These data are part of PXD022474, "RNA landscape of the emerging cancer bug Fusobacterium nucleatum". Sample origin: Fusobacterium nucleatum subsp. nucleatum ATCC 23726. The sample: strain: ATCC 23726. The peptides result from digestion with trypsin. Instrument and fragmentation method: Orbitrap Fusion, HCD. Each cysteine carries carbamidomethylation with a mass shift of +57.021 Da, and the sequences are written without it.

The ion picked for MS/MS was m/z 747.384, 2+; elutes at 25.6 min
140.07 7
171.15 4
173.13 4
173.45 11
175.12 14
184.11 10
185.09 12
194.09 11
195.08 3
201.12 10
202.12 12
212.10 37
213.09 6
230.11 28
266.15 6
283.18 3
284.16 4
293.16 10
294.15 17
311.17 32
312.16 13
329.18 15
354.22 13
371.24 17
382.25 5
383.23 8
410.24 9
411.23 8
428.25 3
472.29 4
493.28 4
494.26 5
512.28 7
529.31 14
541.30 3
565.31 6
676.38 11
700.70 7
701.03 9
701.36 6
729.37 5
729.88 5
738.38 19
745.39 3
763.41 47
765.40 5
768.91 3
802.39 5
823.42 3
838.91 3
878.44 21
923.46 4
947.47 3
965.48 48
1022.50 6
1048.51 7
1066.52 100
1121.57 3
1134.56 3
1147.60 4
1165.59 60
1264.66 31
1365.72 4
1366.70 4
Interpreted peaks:
y10: 1066.52
y11: 1165.59
y9: 965.48
y7: 763.41
b2-H2O: 212.10
b3-H2O: 311.17
y12: 1264.66
b2: 230.11
y8: 878.44
precursor-H2O^2: 738.38
y3: 371.24
b3: 329.18
y5: 529.31
y1: 175.12
y3-NH3: 354.22
a2: 202.12
y6: 676.38
int(TV): 201.12
b4-H2O: 410.24
b4-NH3: 411.23
b5-NH3: 512.28
y10-H2O: 1048.51
b2-NH3: 213.09
b10: 1022.50
y13: 1365.72
int(TV-CO): 173.13
y11-H2O: 1147.60
y4: 472.29
y9-H2O: 947.47
y7-H2O: 745.39
b4: 428.25
Candidates, best first:
* QTVVTSDSFGTPVR (99%)
Mods: none; Elemental formula: C64H104N18O23; Calculated monoisotopic mass: 1492.7522 Da; Share of listed intensity explained: 74%; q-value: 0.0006; Protein match: TonB-dependent receptor plug domain protein (HMPREF0397_0113, D5RA78); Location: 30-43; Species: Fusobacterium nucleatum; Observed mass: 1492.753 Da; Residues the ladder does not order: P12-V13